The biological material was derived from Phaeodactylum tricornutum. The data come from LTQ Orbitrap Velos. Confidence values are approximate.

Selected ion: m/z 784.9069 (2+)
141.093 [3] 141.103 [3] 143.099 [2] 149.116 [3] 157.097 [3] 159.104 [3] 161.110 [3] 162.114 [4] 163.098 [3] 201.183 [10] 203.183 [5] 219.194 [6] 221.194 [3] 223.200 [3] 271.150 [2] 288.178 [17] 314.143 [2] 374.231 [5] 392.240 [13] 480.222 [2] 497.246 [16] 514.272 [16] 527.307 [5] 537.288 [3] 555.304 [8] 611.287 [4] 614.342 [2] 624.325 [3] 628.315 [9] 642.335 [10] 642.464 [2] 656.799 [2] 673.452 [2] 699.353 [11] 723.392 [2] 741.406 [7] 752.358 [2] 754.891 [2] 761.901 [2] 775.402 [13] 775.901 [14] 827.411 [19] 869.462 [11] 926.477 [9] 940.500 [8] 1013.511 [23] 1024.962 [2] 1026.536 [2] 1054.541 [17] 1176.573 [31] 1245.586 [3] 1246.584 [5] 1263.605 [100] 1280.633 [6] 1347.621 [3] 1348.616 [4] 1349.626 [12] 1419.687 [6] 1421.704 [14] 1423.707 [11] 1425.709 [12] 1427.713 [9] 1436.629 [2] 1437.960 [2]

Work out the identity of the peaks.
392.240 → b_1
555.304 → b_2
642.335 → b_3
741.406 → b_4
869.462 → b_5
940.500 → b_6
1054.541 → b_7
1280.633 → b_9
271.150 → y_3-H2O
497.246 → y_5-H2O
611.287 → y_6-H2O
537.288 → b_2-H2O
624.325 → b_3-H2O
723.392 → b_4-H2O
1263.605 → b_9-NH3
527.307 → a_2
614.342 → a_3
1026.536 → a_7
314.143 → internal QAN

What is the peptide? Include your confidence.
[iTRAQ8plex]-SYSVQANPEGGR
Match probability: 99%